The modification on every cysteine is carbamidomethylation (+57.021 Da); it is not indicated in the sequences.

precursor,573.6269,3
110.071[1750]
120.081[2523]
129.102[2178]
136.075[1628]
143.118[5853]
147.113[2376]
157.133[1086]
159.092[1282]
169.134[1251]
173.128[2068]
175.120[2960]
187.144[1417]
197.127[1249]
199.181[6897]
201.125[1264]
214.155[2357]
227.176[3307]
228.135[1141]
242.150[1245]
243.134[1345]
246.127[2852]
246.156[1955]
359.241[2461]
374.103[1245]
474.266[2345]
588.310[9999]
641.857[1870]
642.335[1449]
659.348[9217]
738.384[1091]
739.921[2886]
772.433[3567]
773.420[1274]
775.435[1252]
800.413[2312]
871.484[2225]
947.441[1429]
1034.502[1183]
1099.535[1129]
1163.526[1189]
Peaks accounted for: 175.120: y1 +R, 246.156: y2 +A, 359.241: y3 +I, 474.266: y4 +D, 588.310: y5 +N, 659.348: y6 +A, 772.433: y7 +L, 1034.502: y9 +DM[+15.9949], 1163.526: y10 +E, 227.176: b2 +LL, 800.413: b7, 947.441: b8 +M[+15.9949], 1099.535: y10-CH4SO, 199.181: a2, 173.128: TV-CO internal, 201.125: TV internal, 243.134: LE internal
Peptide: LLETVEDM[+15.9949]LANDIAR
Confidence: 99%
Close rivals: none
Mods: oxidation on M8
Formula: C72H123N19O27S
Calculated monoisotopic mass: 1717.8557 Da
Precursor error: +1.9 ppm
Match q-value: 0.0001
Precursor neutral mass: 1717.859 Da
Stretches of unproven order: E3-V5

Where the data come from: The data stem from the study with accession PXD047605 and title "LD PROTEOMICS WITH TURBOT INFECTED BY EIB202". Sampled organism(s): Scophthalmus maximus. Experimental condition: material: liver lipid droplets; time: 48 hours post-injection; treatment: PBS injection (control). Digest: trypsin. These are HCD spectra acquired on Q Exactive HF.